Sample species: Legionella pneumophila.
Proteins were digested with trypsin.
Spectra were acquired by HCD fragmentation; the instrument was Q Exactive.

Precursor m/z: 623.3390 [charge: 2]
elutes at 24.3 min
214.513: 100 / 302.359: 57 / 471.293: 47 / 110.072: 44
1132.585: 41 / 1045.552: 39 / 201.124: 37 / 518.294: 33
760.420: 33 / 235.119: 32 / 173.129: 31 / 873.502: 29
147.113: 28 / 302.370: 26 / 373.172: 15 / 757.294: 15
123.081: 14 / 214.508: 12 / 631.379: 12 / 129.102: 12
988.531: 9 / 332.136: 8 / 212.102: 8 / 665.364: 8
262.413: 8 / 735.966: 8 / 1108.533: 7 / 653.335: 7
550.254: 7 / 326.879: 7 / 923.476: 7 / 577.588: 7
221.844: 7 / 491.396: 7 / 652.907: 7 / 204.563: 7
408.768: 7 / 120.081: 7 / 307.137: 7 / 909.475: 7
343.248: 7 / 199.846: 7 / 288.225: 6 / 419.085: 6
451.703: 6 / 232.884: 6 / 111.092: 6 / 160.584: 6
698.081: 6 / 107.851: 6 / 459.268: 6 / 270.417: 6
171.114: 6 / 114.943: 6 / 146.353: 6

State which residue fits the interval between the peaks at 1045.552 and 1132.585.
A gap of 87.033 fits serine (S), residue mass 87.032.

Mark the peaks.
1132.585 [y11] | 1045.552 [y10] | 201.124 [b2] | 518.294 [y5] | 760.420 [y7] | 173.129 [a2] | 873.502 [y8] | 147.113 [y1] | 373.172 [b4] | 631.379 [y6] | 129.102 [y1-H2O] | 988.531 [y9]

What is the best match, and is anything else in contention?
ISGDIELGQSVK
Posterior probability: 99%

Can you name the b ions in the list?
b2 and b4.

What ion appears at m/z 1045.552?
The ion at m/z 1045.552 is y10, corresponding to the last 10 residues (GDIELGQSVK), charge 1+.

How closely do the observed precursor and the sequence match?
The deviation from the calculated m/z of 623.3379 is +1.8 ppm.

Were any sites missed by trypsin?
Missed cleavages: none.